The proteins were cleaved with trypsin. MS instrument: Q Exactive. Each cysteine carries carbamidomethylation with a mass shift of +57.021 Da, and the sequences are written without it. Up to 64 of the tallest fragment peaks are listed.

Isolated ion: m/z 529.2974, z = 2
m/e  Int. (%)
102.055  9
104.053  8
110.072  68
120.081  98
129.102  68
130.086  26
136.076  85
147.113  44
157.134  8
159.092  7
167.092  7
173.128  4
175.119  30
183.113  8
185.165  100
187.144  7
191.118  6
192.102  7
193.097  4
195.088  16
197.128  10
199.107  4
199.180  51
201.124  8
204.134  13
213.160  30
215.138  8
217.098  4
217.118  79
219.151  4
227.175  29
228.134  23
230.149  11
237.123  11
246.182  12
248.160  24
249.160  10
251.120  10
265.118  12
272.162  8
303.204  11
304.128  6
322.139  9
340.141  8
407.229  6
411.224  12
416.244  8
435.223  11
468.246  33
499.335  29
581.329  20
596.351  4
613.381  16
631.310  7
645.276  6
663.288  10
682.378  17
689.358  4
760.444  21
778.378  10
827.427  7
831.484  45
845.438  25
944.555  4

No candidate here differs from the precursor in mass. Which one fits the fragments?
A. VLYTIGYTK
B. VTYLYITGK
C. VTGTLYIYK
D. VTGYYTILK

Answer: A

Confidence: almost certain
Annotated peaks:
m/z 147.113: y1
m/z 248.160: y2
m/z 411.224: y3
m/z 468.246: y4
m/z 581.329: y5
m/z 682.378: y6
m/z 845.438: y7
m/z 213.160: b2
m/z 129.102: y1-H2O
m/z 130.086: y1-NH3
m/z 230.149: y2-H2O
m/z 827.427: y7-H2O
m/z 185.165: a2
m/z 272.162: int. TIG
m/z 304.128: int. GYT-H2O
m/z 322.139: int. GYT
m/z 435.223: int. YTIG
m/z 136.076: immonium Y